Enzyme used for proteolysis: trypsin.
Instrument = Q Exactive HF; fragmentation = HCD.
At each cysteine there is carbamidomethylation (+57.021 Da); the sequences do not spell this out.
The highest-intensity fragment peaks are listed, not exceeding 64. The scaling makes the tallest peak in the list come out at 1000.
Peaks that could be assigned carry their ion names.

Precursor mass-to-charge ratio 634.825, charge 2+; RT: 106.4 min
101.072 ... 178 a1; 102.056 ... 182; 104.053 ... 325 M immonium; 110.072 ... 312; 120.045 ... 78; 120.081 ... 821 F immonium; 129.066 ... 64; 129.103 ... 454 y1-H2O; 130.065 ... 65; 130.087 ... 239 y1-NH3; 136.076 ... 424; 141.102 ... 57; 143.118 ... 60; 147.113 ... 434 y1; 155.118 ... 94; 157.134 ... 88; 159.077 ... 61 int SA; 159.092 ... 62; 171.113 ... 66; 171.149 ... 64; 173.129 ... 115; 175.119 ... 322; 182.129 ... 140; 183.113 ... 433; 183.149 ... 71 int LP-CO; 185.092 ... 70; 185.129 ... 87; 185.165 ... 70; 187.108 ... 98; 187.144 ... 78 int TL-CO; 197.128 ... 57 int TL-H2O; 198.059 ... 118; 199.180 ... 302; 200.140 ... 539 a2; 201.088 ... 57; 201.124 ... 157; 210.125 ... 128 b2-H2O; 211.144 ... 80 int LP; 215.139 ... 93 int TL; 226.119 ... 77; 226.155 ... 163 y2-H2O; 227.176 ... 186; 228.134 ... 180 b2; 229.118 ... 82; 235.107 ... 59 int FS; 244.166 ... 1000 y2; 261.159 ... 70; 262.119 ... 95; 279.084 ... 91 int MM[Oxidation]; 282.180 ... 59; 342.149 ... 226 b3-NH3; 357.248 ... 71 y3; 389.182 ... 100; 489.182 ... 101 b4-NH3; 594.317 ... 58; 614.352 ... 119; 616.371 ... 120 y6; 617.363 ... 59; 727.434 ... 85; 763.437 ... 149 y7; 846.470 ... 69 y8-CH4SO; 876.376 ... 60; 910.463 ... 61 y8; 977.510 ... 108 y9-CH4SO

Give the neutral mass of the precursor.
(m/z − 1.00728) × 2 = 1267.635 Da.

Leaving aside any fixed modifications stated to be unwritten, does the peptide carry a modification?
Yes, oxidation on M4.

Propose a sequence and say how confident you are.
- QVMM[Oxidation]FSATLPK | 99%

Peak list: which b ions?
b2.

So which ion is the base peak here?
m/z 244.166 is labelled y2, which refers to the last 2 residues (PK), charge 1+.

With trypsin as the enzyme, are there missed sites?
Zero.

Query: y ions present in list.
y1, y2, y3, y6, y7 and y8.